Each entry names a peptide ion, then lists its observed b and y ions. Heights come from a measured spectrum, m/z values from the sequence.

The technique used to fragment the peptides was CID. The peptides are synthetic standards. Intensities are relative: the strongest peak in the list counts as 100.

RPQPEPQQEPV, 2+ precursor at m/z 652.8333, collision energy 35
215.139,34 (y2)
254.161,7 (b2)
344.182,4 (y3)
353.188,1 (b6 2+)
382.220,6 (b3)
417.217,1 (b7 2+)
472.240,2 (y4)
479.272,1 (b4)
481.246,7 (b8 2+)
545.767,55 (b9 2+)
594.294,16 (b10 2+)
600.299,1 (y5)
608.315,20 (b5)
697.352,14 (y6)
705.368,1 (b6)
826.394,1 (y7)
833.426,9 (b7)
923.447,5 (y8)
961.485,18 (b8)
1051.505,6 (y9)
1090.528,100 (b9)
1148.558,1 (y10)

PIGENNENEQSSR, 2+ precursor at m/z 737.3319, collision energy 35
211.144,2 (b2)
262.151,5 (y2)
268.166,4 (b3)
349.183,18 (y3)
360.667,1 (y6 2+)
397.208,13 (b4)
425.188,1 (y7 2+)
477.242,23 (y4)
482.210,1 (y8 2+)
511.251,7 (b5)
539.231,2 (y9 2+)
603.753,1 (y10 2+)
606.284,19 (y5)
625.294,4 (b6)
632.263,10 (y11 2+)
688.805,20 (y12 2+)
720.327,58 (y6)
754.337,5 (b7)
849.370,24 (y7)
868.380,3 (b8)
963.413,31 (y8)
997.422,6 (b9)
1077.456,43 (y9)
1125.481,4 (b10)
1206.498,10 (y10)
1212.513,2 (b11)
1263.520,100 (y11)
1299.545,1 (b12)
1376.604,4 (y12)

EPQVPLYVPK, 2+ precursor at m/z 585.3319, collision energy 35
227.103,1 (b2)
244.166,6 (y2)
310.194,1 (y5 2+)
343.234,4 (y3)
355.161,1 (b3)
358.721,1 (y6 2+)
408.255,23 (y7 2+)
454.230,1 (b4)
472.284,4 (y8 2+)
506.297,2 (y4)
520.811,1 (y9 2+)
551.282,1 (b5)
619.381,1 (y5)
664.366,1 (b6)
716.434,100 (y6)
815.503,3 (y7)
827.430,1 (b7)
926.498,1 (b8)
943.561,1 (y8)
1023.551,1 (b9)
1040.614,1 (y9)

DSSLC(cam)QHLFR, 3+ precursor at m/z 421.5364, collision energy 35
161.597,1 (y2 2+)
175.119,9 (y1)
203.066,8 (b2)
218.139,1 (y3 2+)
286.669,1 (y4 2+)
290.098,1 (b3)
322.187,2 (y2)
350.698,2 (y5 2+)
414.669,1 (b7 2+)
430.713,32 (y6 2+)
435.271,1 (y3)
471.211,1 (b8 2+)
530.771,100 (y8 2+)
544.745,1 (b9 2+)
563.213,1 (b5)
572.330,1 (y4)
574.287,3 (y9 2+)
691.272,1 (b6)
700.389,1 (y5)
860.420,1 (y6)
973.504,1 (y7)

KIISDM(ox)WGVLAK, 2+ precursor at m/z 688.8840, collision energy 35
218.150,6 (y2)
242.186,9 (b2)
331.234,21 (y3)
337.205,11 (y6 2+)
355.270,16 (b3)
430.302,7 (y4)
442.302,11 (b4)
468.236,1 (y8 2+)
474.236,3 (b8 2+)
487.324,17 (y5)
511.752,3 (y9 2+)
523.771,1 (b9 2+)
557.329,76 (b5)
568.294,11 (y10 2+)
580.313,1 (b10 2+)
615.831,1 (b11 2+)
624.836,14 (y11 2+)
673.403,19 (y6)
704.365,4 (b6)
820.439,52 (y7)
890.444,6 (b7)
935.466,19 (y8)
947.466,4 (b8)
1022.498,77 (y9)
1046.534,27 (b9)
1135.582,100 (y10)
1159.618,34 (b10)
1230.655,29 (b11)
1248.666,49 (y11)

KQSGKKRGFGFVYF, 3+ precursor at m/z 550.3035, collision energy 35
166.086,8 (y1)
201.111,1 (b4 2+)
257.161,1 (b2)
265.158,1 (b5 2+)
329.150,24 (y2)
329.206,24 (b6 2+)
344.193,1 (b3)
401.214,1 (b4)
407.256,1 (b7 2+)
428.218,1 (y3)
435.767,4 (b8 2+)
509.301,1 (b9 2+)
529.309,3 (b5)
560.801,1 (y9 2+)
575.286,1 (y4)
611.346,6 (b11 2+)
624.848,1 (y10 2+)
632.308,1 (y5)
653.359,11 (y11 2+)
657.404,1 (b6)
660.880,89 (b12 2+)
696.875,3 (y12 2+)
742.412,100 (b13 2+)
760.904,18 (y13 2+)
779.376,1 (y6)
813.505,1 (b7)
836.398,2 (y7)
870.527,1 (b8)
992.499,1 (y8)
1017.595,1 (b9)
1074.617,1 (b10)
1120.594,1 (y9)
1221.685,1 (b11)
1305.710,1 (y11)
1320.754,1 (b12)

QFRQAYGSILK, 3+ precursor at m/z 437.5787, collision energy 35
147.113,1 (y1)
187.144,1 (y3 2+)
216.621,1 (b3 2+)
230.660,1 (y4 2+)
259.171,1 (y5 2+)
260.197,1 (y2)
276.134,1 (b2)
280.651,1 (b4 2+)
316.169,1 (b5 2+)
340.703,3 (y6 2+)
373.281,1 (y3)
376.221,1 (y7 2+)
397.701,1 (b6 2+)
426.212,5 (b7 2+)
432.235,100 (b3)
469.728,1 (b8 2+)
517.334,22 (y5)
518.301,7 (y9 2+)
526.270,1 (b9 2+)
560.294,1 (b4)
582.812,2 (b10 2+)
591.835,2 (y10 2+)
631.331,1 (b5)
680.398,6 (y6)
751.435,1 (y7)
794.394,1 (b6)
851.416,1 (b7)
879.493,1 (y8)
938.448,1 (b8)
1035.595,1 (y9)
1051.532,1 (b9)

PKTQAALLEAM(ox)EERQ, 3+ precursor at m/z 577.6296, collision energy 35
164.105,1 (b3 2+)
226.155,4 (b2)
228.134,1 (b4 2+)
281.135,2 (y4 2+)
299.171,6 (b6 2+)
303.178,9 (y2)
327.203,45 (b3)
354.653,6 (y5 2+)
355.713,4 (b7 2+)
390.171,12 (y6 2+)
412.255,6 (b8 2+)
432.220,14 (y3)
454.693,7 (y7 2+)
455.261,5 (b4)
476.777,11 (b9 2+)
511.235,19 (y8 2+)
512.295,19 (b10 2+)
526.298,5 (b5)
561.263,28 (y4)
597.336,4 (b6)
603.295,3 (y10 2+)
638.814,8 (y11 2+)
650.334,11 (b12 2+)
702.843,77 (y12 2+)
708.298,30 (y5)
710.420,16 (b7)
714.856,7 (b13 2+)
753.367,5 (y13 2+)
779.335,27 (y6)
792.906,100 (b14 2+)
817.414,1 (y14 2+)
823.504,5 (b8)
908.378,14 (y7)
952.546,4 (b9)
1021.462,4 (y8)
1023.583,1 (b10)
1134.546,1 (y9)
1170.619,1 (b11)
1205.583,1 (y10)
1276.620,1 (y11)
1404.679,1 (y12)
1428.704,1 (b13)

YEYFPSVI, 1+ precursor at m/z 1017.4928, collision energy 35
293.113,1 (b2)
318.202,1 (y3)
415.255,56 (y4)
456.177,6 (b3)
562.324,15 (y5)
603.245,11 (b4)
700.298,4 (b5)
725.387,12 (y6)
787.330,6 (b6)
854.429,1 (y7)
886.398,100 (b7)

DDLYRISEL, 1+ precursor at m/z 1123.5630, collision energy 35
344.145,1 (b3)
461.261,1 (y4)
507.209,1 (b4)
617.362,1 (y5)
663.310,6 (b5)
776.394,2 (b6)
780.425,10 (y6)
863.426,5 (b7)
893.509,100 (y7)
992.468,22 (b8)
1008.536,54 (y8)

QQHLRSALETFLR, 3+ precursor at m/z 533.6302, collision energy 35
175.119,10 (y1)
197.595,2 (b3 2+)
254.137,2 (b4 2+)
257.124,7 (b2)
268.663,2 (y4 2+)
288.203,14 (y2)
332.188,8 (b5 2+)
333.184,6 (y5 2+)
375.704,4 (b6 2+)
389.727,14 (y6 2+)
394.183,16 (b3)
411.222,20 (b7 2+)
425.245,2 (y7 2+)
435.271,19 (y3)
467.764,32 (b8 2+)
468.761,4 (y8 2+)
507.267,5 (b4)
532.286,1 (b9 2+)
536.319,27 (y4)
546.812,54 (y9 2+)
603.354,48 (y10 2+)
663.369,3 (b5)
665.362,53 (y5)
671.883,100 (y11 2+)
712.886,7 (b12 2+)
750.401,1 (b6)
778.446,58 (y6)
821.438,7 (b7)
849.483,7 (y7)
934.522,3 (b8)
936.515,6 (y8)

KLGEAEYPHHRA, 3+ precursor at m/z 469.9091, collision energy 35
242.186,10 (b2)
246.156,5 (y2)
260.641,10 (y4 2+)
299.208,1 (b3)
309.167,13 (y5 2+)
314.669,1 (b6 2+)
383.215,14 (y3)
390.699,24 (y6 2+)
396.200,11 (b7 2+)
428.250,11 (b4)
444.727,5 (b8 2+)
490.738,16 (y8 2+)
499.287,2 (b5)
513.256,1 (b9 2+)
520.274,12 (y4)
555.260,14 (y9 2+)
583.771,61 (y10 2+)
617.327,15 (y5)
628.330,13 (b6)
640.313,100 (y11 2+)
780.390,3 (y6)
791.393,8 (b7)
909.433,1 (y7)
1025.505,2 (b9)